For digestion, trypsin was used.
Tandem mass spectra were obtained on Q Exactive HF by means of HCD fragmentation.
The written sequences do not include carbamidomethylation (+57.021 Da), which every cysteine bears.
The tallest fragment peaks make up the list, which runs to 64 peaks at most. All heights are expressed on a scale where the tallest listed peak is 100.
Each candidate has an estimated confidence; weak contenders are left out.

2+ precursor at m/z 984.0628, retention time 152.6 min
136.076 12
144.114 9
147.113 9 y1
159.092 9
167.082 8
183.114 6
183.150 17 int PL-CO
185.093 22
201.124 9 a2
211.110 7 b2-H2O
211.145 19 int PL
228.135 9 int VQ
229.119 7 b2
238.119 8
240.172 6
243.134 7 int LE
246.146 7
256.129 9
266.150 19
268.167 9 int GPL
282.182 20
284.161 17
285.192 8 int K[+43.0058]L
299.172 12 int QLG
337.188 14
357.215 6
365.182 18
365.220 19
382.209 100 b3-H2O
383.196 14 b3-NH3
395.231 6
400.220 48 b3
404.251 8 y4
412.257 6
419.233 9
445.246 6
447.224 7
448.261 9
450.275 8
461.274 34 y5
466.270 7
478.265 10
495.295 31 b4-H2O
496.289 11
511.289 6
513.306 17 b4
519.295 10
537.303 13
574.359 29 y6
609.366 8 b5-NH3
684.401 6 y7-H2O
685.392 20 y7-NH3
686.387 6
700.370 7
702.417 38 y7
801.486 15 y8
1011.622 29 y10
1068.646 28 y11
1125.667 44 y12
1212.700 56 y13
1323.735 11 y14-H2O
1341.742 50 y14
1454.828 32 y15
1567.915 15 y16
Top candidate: EVK[+43.0058]LLESGGPLVQLGGSLK, fairly high, 90%
Mods: carbamylation on K3 | Molecular formula: C87H151N23O28 | Calculated monoisotopic mass: 1966.1099 Da | Precursor error: +0.6 ppm | Intensity explained: 69% | Backbone bonds with an ion: 14 of 18 | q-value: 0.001 | Precursor neutral mass: 1966.111 Da